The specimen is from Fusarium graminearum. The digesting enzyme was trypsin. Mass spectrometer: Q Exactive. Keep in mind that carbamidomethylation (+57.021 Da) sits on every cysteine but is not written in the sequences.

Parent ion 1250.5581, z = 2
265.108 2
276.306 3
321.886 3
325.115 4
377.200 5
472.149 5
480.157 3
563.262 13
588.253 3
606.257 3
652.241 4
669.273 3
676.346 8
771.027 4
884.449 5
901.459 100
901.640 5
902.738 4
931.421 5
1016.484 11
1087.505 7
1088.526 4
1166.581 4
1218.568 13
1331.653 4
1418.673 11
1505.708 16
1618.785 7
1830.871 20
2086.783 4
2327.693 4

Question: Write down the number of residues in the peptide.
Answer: 24 residues.

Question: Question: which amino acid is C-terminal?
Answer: That is arginine (R).

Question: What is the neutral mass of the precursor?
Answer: Evaluating 2 × (m/z − 1.00728) gives 2499.102 Da.

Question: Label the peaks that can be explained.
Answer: [(901.459, "y8"), (1830.871, "y17"), (1505.708, "y14"), (563.262, "y5"), (1218.568, "y11"), (1418.673, "y13"), (1016.484, "y9"), (676.346, "y6"), (1618.785, "y15"), (1087.505, "y10"), (931.421, "b10-CH4SO"), (377.200, "y3"), (652.241, "b7-H2O"), (1331.653, "y12")]

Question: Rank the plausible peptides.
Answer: YSTGGGM[Oxidation]PDLSSLMADPQIGEMAR
Certainty: secure